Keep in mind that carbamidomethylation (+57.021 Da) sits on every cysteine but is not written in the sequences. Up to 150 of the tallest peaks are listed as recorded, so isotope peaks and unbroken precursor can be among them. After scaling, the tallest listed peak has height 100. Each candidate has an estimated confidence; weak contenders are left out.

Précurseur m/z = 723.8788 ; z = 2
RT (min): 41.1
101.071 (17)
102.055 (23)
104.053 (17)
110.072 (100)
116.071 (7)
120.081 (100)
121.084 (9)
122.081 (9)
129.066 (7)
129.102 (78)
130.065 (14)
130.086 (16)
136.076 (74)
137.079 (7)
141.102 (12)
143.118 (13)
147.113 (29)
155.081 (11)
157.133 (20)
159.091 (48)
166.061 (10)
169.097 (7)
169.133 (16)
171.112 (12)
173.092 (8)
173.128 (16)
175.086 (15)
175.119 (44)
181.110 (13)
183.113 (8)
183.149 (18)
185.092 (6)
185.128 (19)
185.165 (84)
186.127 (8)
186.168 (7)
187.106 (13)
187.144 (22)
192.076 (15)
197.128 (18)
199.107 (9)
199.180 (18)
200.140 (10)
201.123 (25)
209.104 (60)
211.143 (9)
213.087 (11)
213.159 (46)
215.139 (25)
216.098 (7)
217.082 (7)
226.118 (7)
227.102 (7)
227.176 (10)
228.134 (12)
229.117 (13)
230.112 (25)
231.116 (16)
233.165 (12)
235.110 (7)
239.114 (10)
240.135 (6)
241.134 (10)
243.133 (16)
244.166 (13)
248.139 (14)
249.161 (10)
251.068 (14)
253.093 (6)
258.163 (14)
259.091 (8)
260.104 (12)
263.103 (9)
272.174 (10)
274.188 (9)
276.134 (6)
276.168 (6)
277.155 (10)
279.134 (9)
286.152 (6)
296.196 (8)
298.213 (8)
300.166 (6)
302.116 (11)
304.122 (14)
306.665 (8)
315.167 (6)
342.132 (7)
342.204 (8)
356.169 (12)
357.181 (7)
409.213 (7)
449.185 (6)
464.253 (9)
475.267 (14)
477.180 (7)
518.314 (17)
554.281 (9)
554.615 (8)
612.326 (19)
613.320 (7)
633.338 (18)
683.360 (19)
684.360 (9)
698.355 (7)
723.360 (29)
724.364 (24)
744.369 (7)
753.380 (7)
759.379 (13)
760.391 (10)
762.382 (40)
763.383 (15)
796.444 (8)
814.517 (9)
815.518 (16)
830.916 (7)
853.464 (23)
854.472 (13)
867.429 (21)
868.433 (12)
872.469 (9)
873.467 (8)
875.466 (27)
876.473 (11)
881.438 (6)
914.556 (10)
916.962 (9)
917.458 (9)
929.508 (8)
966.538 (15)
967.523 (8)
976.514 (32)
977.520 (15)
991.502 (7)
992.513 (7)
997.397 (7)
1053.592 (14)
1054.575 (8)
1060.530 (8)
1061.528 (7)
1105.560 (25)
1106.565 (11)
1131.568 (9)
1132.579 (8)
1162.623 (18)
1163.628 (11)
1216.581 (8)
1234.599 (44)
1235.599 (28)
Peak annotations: immonium E (102.055) | immonium M (104.053) | y(1) (175.119) | a(2) (185.165) | a(2) M+1 (186.168) | b(2) (213.159) | y(2) (274.188) | b(3) (342.204) | y(4) (518.314) | b(5)-H2O (554.281) | y(5) (633.338) | y(6)-H2O (744.369) | y(6) (762.382) | y(6) M+1 (763.383) | y(7) (875.466) | y(7) M+1 (876.473) | y(8) (976.514) | y(8) M+1 (977.520) | y(9) (1105.560) | y(9) M+1 (1106.565) | y(10)-H2O (1216.581) | y(10) (1234.599) | y(10) M+1 (1235.599)
Top candidate: VIEETIEDMLVR
How sure: 99%
Other contenders: -
Modifications: none; Formula: C62H107N15O22S; Monoisotopic mass: 1445.7436 Da; Explained intensity: 23%; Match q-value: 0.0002

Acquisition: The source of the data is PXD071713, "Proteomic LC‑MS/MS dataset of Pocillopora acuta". The sample analysed here came from Pocillopora acuta. The study asks which coral proteins change at the onset of metamorphosis, from swimming planula to the metamorphosis-committed settler (stage 4). Pools of larvae from distinct brooding Pocillopora acuta parent colonies were sampled at both stages to consider maternal carry-over effects. Experimental condition: material: whole larvae (pool of 10); time: stage 4 settler. Cleavage enzyme: trypsin. The measurements used Q Exactive HF as the mass spectrometer and HCD for fragmentation.